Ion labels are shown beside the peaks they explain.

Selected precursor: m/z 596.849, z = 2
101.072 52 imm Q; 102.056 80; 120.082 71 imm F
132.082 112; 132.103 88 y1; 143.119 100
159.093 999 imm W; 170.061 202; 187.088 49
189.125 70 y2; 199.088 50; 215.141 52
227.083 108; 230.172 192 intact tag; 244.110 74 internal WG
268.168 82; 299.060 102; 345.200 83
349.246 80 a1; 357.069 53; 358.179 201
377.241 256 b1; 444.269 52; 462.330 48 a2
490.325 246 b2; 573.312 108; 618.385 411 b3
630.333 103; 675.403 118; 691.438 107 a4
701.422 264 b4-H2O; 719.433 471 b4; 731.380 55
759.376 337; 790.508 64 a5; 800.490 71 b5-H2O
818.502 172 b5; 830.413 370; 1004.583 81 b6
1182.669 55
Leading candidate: (+229.16)-FIQTVWGL (high, 99%)
Calculated mass: 1191.6855 Da | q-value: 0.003 | Species: Cupriavidus necator | Order not fixed by the main ion series: none

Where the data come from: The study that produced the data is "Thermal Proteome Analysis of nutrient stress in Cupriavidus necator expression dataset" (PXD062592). Sample: Cupriavidus necator H16. Conditions of this sample: strain: H16; material: cells. The digest was prepared with trypsin. Instrument | Q Exactive. These are deconvoluted peaks, so an ion of higher charge, the precursor included, can appear at its 1+ m/z.